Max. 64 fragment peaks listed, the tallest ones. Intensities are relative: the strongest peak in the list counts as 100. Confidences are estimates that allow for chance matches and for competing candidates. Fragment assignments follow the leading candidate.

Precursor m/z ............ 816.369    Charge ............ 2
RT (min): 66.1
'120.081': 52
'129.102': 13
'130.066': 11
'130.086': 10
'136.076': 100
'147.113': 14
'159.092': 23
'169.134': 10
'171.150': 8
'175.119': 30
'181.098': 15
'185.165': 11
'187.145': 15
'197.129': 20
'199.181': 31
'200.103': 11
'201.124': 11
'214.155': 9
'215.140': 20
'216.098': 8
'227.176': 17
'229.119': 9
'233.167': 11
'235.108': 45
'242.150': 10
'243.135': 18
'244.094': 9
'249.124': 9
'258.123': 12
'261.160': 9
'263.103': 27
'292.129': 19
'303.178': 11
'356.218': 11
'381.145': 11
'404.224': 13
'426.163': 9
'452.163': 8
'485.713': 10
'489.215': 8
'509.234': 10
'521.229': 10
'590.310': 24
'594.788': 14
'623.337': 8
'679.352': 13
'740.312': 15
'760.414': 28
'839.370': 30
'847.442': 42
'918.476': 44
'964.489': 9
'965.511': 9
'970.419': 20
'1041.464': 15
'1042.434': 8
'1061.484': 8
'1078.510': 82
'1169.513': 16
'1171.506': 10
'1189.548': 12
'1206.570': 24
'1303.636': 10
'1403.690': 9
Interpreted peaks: [(175.119, "y1 +R"), (303.178, "y2 +Q"), (404.224, "y3 +T"), (590.310, "y4 +W"), (760.414, "y6 +GL"), (847.442, "y7 +S"), (918.476, "y8 +A"), (1078.510, "y9 +C[Carbamidomethyl]"), (1206.570, "y10 +Q"), (263.103, "b2 +N[Deamidated]F"), (426.163, "b3 +Y"), (1042.434, "b9"), (1061.484, "y9-NH3"), (1189.548, "y10-NH3"), (594.788, "y10-H2O²⁺"), (235.108, "a2"), (216.098, "internal ASG"), (292.129, "internal YQ"), (452.163, "internal YQC[Carbamidomethyl]"), (120.081, "immonium F"), (136.076, "immonium Y"), (159.092, "immonium W")]
Suggested sequence: N[Deamidated]FYQC[Carbamidomethyl]ASGLWTQR
Estimated confidence: 0.98
Molecular formula: C72H102N20O22S | Monoisotopic mass: 1630.7198 Da | Matched intensity: 54% | Bond coverage: 10 of 12 | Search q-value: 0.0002 | Observed mass: 1630.723 Da

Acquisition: Digestion: trypsin. Fragmentation | HCD.